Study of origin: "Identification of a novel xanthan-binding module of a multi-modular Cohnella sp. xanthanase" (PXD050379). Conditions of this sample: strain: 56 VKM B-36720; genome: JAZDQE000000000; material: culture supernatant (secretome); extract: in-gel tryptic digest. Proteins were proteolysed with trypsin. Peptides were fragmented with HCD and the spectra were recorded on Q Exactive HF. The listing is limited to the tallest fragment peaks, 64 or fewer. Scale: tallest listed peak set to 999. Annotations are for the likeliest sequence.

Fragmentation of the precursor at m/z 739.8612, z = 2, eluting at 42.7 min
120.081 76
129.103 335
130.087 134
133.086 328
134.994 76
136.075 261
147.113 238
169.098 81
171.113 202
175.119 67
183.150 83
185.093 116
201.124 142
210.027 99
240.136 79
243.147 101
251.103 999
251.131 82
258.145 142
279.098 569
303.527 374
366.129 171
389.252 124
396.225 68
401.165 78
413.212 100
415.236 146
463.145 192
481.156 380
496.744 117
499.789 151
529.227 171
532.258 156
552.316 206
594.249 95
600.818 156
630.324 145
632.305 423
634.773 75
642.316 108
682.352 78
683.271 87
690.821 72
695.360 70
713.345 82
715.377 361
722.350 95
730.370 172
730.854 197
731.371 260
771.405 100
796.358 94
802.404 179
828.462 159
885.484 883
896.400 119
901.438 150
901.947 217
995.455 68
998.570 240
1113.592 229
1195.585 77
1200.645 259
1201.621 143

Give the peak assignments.
mz,ion
147.113,y1 +K
389.252,y3 +NK
552.316,y4 +Y
715.377,y5 +Y
885.484,y7 +AV
998.570,y8 +I
499.789,y8^2
1113.592,y9 +D
600.818,y10^2 +S
682.352,y11^2 +Y
279.098,b2 +DY
366.129,b3 +S
481.156,b4 +D
594.249,b5 +I
129.103,y1-H2O
130.087,y1-NH3
463.145,b4-H2O
251.103,a2
730.854,prec-H2O^2
171.113,internal-AV
243.147,internal-NK
136.075,Imm-Y

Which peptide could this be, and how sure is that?
DYSDIAVYYNKK
Est. probability: 99%

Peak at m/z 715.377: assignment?
m/z 715.377 = y5; the last 5 residues (YYNKK), charge 1+.

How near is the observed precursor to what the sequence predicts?
Calc. m/z 739.8617, error -0.7 ppm.